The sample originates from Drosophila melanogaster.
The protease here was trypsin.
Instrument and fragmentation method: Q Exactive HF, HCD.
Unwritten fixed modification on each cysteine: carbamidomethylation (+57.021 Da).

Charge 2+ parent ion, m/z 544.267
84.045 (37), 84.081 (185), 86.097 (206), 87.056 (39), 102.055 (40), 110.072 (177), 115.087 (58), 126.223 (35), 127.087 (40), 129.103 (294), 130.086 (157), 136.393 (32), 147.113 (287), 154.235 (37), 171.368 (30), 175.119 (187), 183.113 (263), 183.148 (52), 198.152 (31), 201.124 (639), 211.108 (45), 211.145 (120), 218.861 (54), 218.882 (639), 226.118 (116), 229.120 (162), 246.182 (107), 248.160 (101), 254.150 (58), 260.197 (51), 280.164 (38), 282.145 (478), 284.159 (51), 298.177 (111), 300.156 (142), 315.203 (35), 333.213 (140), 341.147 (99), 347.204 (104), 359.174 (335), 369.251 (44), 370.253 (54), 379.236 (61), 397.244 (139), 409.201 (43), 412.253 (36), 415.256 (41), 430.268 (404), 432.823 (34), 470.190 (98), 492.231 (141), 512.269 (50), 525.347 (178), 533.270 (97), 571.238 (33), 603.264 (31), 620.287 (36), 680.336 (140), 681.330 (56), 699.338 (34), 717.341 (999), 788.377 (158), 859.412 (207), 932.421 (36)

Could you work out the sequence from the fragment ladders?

Taking the precursor at m/z 544.267 with its charge of 2+, we get a neutral mass of 1086.519 Da.

Starting from water plus a proton (19.018), the y series reads from the C-terminus:
y1 147.113: +128.095 = K
y2 248.160: +101.047 = T
y4 492.231: +244.071 = a gap, perhaps D + E, or M(+15.99) + P
y5 620.287: +128.056 = Q
y6 717.341: +97.054 = P
y7 788.377: +71.036 = A
y8 859.412: +71.035 = A
Remaining mass between the last y ion and MH+: 228.11 = a gap, perhaps D + L/I, or E + V

The b ladder begins at 1.007 (a proton) and is read from the N-terminus:
b2 229.120: +228.113 = a gap, perhaps D + L/I, or E + V, or M + P
b3 300.156: +71.036 = A

That gives {228.113}AAPQ{244.071}TK; these steps do not settle the rest.

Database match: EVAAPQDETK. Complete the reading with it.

- EV: calculated 228.111, observed 228.113
- DE: calculated 244.070, observed 244.071
Peptide mass: 1086.519 Da (calculated).

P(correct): 0.99
Fragment assignments: 717.341 [y6]; 201.124 [a2]; 282.145 [b3-H2O]; 359.174 [y6++]; 129.103 [y1-H2O]; 147.113 [y1]; 859.412 [y8]; 84.081 [Imm-K-NH3]; 229.120 [b2]; 788.377 [y7]; 130.086 [y1-NH3]; 300.156 [b3]; 492.231 [y4]; 226.118 [int(PQ)]; 248.160 [y2]; 341.147 [int(PQD)]; 470.190 [int(PQDE)]; 211.108 [b2-H2O]; 102.055 [a1]; 84.045 [Imm-E-H2O]; 620.287 [y5]; 571.238 [int(PQDET)]; 603.264 [y5-NH3]